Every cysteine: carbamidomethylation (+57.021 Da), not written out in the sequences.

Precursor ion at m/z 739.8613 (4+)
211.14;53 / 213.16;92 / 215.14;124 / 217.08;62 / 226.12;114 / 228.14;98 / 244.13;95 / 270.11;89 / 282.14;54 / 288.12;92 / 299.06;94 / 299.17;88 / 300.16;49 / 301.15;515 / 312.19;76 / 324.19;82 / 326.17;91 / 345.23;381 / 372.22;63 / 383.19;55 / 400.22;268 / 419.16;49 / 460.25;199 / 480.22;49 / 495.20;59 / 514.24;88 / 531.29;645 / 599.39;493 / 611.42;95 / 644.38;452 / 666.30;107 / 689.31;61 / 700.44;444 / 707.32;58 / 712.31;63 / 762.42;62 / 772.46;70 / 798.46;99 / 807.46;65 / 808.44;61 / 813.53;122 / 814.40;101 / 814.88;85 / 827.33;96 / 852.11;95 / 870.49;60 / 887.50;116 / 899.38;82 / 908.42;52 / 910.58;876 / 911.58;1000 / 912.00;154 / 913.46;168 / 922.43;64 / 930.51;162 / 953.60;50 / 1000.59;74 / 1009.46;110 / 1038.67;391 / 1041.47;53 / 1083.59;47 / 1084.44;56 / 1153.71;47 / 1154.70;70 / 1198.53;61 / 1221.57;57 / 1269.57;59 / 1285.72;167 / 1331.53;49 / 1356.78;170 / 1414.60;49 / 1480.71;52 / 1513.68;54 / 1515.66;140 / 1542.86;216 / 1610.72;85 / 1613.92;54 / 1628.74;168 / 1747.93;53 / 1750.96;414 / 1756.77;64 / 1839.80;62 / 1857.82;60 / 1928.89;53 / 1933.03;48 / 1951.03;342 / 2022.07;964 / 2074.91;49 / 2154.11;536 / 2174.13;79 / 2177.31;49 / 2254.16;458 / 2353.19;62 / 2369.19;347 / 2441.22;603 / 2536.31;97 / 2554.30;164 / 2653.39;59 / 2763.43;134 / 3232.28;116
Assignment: ITESEFLWQHNQDPMAVDK[Carbamyl]LADGIR (low)
Explained peaks:
- 531.29: y(5)
- 644.38: y(6)
- 345.23: y(3)
- 460.25: y(4)
- 1628.74: b(13)
- 930.51: y(8)
- 215.14: b(2)
- 326.17: b(3)-H2O
- 1610.72: b(13)-H2O
- 814.88: b(13)++
- 1839.80: b(15)-NH3
- 689.31: b(6)-H2O
- 707.32: b(6)
- 1083.59: y(10)-NH3

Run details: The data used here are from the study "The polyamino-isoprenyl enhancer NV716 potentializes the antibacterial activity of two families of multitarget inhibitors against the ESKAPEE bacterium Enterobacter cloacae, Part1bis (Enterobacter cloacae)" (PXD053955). Sampled organism(s): Enterobacter cloacae. Recorded for this sample: strain: ATCC 23355; material: cell lysate; extract: streptavidin enrichment of click-labelled proteins. Digestion was done with trypsin. Spectrometer: Q Exactive Plus. Processing: isotope clusters collapsed and converted to charge 1; other peaks left as measured.